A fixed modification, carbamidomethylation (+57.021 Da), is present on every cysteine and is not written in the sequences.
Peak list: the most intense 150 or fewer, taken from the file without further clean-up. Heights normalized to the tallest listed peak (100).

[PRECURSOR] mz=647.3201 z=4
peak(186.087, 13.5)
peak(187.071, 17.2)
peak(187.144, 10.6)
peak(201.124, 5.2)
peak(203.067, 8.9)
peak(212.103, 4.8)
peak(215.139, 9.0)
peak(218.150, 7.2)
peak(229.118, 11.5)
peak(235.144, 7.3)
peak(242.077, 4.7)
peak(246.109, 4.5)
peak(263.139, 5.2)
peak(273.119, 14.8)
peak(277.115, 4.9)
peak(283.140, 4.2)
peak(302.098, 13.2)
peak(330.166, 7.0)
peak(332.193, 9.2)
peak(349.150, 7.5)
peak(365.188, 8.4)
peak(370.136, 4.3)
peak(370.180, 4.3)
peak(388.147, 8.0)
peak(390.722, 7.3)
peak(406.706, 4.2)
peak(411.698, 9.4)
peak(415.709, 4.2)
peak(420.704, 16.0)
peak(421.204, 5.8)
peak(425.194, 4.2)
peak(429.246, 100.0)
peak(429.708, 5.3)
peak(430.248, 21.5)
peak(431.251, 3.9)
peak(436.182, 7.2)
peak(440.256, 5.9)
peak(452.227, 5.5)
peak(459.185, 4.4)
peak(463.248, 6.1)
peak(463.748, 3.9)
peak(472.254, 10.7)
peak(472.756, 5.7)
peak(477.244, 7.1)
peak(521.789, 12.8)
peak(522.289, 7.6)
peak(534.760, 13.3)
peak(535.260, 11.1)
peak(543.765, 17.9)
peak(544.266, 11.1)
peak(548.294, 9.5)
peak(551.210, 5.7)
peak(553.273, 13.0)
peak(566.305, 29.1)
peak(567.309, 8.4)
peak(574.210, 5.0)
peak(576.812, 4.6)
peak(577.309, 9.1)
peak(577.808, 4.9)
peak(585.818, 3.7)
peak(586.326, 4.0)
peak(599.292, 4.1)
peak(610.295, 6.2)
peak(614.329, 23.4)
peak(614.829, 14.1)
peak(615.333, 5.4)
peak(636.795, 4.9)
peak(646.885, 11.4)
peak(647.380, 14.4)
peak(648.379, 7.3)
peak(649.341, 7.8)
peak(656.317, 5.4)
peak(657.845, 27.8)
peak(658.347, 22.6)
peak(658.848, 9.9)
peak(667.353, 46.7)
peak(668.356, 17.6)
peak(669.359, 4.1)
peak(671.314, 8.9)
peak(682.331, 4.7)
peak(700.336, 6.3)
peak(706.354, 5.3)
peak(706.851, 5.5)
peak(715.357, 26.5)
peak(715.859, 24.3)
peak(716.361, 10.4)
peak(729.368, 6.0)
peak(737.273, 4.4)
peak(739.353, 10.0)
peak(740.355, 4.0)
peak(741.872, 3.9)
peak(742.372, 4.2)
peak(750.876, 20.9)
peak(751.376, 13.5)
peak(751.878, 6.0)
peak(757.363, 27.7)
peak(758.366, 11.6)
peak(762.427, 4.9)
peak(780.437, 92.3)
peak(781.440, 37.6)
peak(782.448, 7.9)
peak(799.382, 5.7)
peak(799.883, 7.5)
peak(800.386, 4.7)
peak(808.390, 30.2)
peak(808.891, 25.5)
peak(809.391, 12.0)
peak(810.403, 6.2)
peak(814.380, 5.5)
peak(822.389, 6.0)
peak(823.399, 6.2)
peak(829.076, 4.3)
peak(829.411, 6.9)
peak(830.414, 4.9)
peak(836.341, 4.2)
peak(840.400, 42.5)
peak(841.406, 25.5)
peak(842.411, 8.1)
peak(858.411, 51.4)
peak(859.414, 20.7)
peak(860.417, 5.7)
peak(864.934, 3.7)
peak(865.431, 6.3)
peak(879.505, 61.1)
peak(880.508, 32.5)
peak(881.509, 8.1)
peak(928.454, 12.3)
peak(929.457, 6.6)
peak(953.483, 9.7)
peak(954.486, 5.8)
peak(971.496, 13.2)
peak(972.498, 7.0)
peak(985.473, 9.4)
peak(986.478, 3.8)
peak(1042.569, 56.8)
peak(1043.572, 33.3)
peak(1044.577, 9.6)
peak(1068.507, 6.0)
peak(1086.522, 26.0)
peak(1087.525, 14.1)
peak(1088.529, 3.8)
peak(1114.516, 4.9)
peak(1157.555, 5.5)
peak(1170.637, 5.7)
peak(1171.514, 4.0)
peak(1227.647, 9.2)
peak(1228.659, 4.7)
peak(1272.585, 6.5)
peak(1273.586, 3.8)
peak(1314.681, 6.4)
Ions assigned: 218.150 = y2 +AK, 332.193 = y3 +N, 429.246 = y4 +P, 566.305 = y5 +H, 667.353 = y6 +T, 780.437 = y7 +L, 390.722 = y7(2+), 879.505 = y8 +V, 440.256 = y8(2+), 1042.569 = y9 +Y, 521.789 = y9(2+), 1170.637 = y10 +Q, 585.818 = y10(2+), 1227.647 = y11 +G, 614.329 = y11(2+), 1314.681 = y12 +S, 657.845 = y12(2+), 715.357 = y13(2+) +D, 477.244 = y13(3+), 750.876 = y14(2+) +A, 808.390 = y15(2+) +D, 864.934 = y16(2+) +L, 829.076 = y24(3+), 246.109 = b3 +TGS, 553.273 = b6 +GIH, 610.295 = b7 +G, 757.363 = b8 +F, 858.411 = b9 +T, 429.708 = b9(2+), 971.496 = b10 +L, 1086.522 = b11 +D, 543.765 = b11(2+), 1157.555 = b12 +A, 1272.585 = b13 +D, 636.795 = b13(2+), 201.124 = y2-NH3, 649.341 = y6-H2O, 762.427 = y7-H2O, 576.812 = y10-H2O(2+), 577.309 = y10-NH3(2+), 706.354 = y13-H2O(2+), 706.851 = y13-NH3(2+), 741.872 = y14-H2O(2+), 799.382 = y15-H2O(2+), 799.883 = y15-NH3(2+), 739.353 = b8-H2O, 370.180 = b8-H2O(2+), 840.400 = b9-H2O, 420.704 = b9-H2O(2+), 953.483 = b10-H2O, 1068.507 = b11-H2O, 534.760 = b11-H2O(2+), 671.314 = b14-H2O(2+), 729.368 = a8, 830.414 = a9, 186.087 = internal-GQ, 187.071 = internal-DA, 187.144 = internal-TL-CO, 203.067 = internal-DS, 212.103 = internal-PN, 215.139 = internal-TL, 229.118 = internal-LD, 235.144 = internal-YV-CO, 263.139 = internal-YV, 273.119 = internal-SGQ, 283.140 = internal-PNA, 302.098 = internal-DAD, 330.166 = internal-TLD, 349.150 = internal-GQY, 388.147 = internal-DSGQ, 436.182 = internal-SGQY, 421.204 = b9-H2O(2+)+i, 430.248 = y4+i, 431.251 = y4+2i, 522.289 = y9(2+)+i, 535.260 = b11-H2O(2+)+i, 544.266 = b11(2+)+i, 567.309 = y5+i, 577.808 = y10-NH3(2+)+i, 614.829 = y11(2+)+i, 615.333 = y11(2+)+2i, 658.347 = y12(2+)+i, 658.848 = y12(2+)+2i, 668.356 = y6+i, 669.359 = y6+2i, 715.859 = y13(2+)+i, 716.361 = y13(2+)+2i, 740.355 = b8-H2O+i, 742.372 = y14-H2O(2+)+i, 751.376 = y14(2+)+i, 751.878 = y14(2+)+2i, 758.366 = b8+i, 781.440 = y7+i, 782.448 = y7+2i, 800.386 = y15-NH3(2+)+i, 808.891 = y15(2+)+i, 809.391 = y15(2+)+2i, 829.411 = y24(3+)+i, 841.406 = b9-H2O+i, 842.411 = b9-H2O+2i, 859.414 = b9+i, 860.417 = b9+2i, 865.431 = y16(2+)+i, 880.508 = y8+i, 881.509 = y8+2i, 954.486 = b10-H2O+i, 972.498 = b10+i, 1043.572 = y9+i, 1044.577 = y9+2i, 1087.525 = b11+i, 1088.529 = b11+2i, 1228.659 = y11+i, 1273.586 = b13+i
Putative peptide: TGSGIHGFTLDADSGQYVLTHPNAK (99%)
Chemical formula: C113H172N32O38 | Error: +0.1 ppm | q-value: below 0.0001 | Protein match: fructose-bisphosphatase (PHG027, Q7WXT9) | Position in protein: 177-201 | Organism: Cupriavidus necator | Measured neutral mass: 2585.251 Da

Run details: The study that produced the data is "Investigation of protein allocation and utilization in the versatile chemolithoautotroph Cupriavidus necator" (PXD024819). This one is from Cupriavidus necator H16. Conditions of this sample: strain: H16 (DSM 428); genome: GCA_000009285.2; material: whole cells; setting: chemostat steady state; medium: minimal medium, ammonium limitation (fructose carbon source); dilution rate: 0.25 per hour. Digestion of the proteins employed trypsin. Spectra were recorded on Q Exactive HF using HCD fragmentation.